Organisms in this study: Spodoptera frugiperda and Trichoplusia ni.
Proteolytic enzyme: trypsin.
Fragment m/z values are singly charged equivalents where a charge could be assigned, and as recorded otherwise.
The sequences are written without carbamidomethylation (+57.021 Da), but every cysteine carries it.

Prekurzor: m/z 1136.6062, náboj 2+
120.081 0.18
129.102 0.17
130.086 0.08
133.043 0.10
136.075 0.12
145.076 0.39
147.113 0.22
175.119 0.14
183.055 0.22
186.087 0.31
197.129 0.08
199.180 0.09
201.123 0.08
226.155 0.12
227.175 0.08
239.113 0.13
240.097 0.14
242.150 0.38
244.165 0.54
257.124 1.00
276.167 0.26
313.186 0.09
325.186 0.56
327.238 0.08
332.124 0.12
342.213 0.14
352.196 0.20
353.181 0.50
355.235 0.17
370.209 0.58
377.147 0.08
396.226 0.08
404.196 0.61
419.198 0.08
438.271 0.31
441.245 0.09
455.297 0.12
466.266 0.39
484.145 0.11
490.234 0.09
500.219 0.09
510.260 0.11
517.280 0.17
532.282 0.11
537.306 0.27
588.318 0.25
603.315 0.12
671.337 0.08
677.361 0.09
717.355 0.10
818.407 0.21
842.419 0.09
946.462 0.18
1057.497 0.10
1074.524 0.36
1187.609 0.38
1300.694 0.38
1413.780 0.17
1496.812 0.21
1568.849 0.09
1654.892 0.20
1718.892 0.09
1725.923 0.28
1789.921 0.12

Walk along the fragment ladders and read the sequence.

Precursor at m/z 1136.6062 and 2+, hence neutral mass 2271.198 Da.

y series, C-terminal residue first, counted from water plus a proton (19.018):
y1 147.113: +128.095 = K
y2 244.165: +97.052 = P
y3 404.196: +160.031 = C(+57.02)
y4 517.280: +113.084 = L/I
y5 588.318: +71.038 = A
y6 717.355: +129.037 = E
y7 818.407: +101.052 = T
y8 946.462: +128.055 = Q
y9 1074.524: +128.062 = Q
y10 1187.609: +113.085 = L/I
y11 1300.694: +113.085 = L/I
y12 1413.780: +113.086 = L/I
y? 1718.892: +305.112 = a gap that this step does not resolve
y? 1789.921: +71.029 = A
The gap from the last y ion to the whole peptide (MH+) is 482.28, which corresponds to a gap that this step does not resolve

We read the b series from the N-terminus, starting from a proton (1.007):
b2 186.087: +185.080 = a gap, perhaps A + N, or G + Q
b3 257.124: +71.037 = A
b4 370.209: +113.085 = L/I

b 370.209 plus y 1789.921 differs from the neutral mass plus two protons by 113.08 = L/I

That gives {185.080}ALLA{305.112}LLLQQTEALCPK; these steps do not settle the rest. Any L could be I.

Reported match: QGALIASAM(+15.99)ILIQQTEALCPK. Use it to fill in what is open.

The gap of 185.080 is QG, calculated 185.080.
The gap of 305.112 is SAM(+15.99), calculated 305.105.
Peptide mass: 2271.197 Da (calculated).

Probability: 99%
Ion assignments:
  129.102 y1-H2O
  130.086 y1-NH3
  133.043 C(cam) immonium
  147.113 y1
  186.087 b2
  199.180 int LI-CO
  226.155 y2-H2O
  227.175 int LI
  239.113 b3-H2O
  240.097 b3-NH3
  242.150 int IQ
  244.165 y2
  257.124 b3
  342.213 a4
  352.196 b4-H2O
  353.181 b4-NH3
  355.235 int LIQ
  370.209 b4
  377.147 int ASAM(+15.99)
  404.196 y3
  419.198 int SAM(+15.99)I
  466.266 b5-NH3
  517.280 y4
  537.306 b6-NH3
  588.318 y5
  717.355 y6
  818.407 y7
  946.462 y8
  1057.497 y9-NH3
  1074.524 y9
  1187.609 y10
  1300.694 y11
  1413.780 y12
  1496.812 y13-CH4SO
  1654.892 y15-CH4SO
  1718.892 y15
  1725.923 y16-CH4SO
  1789.921 y16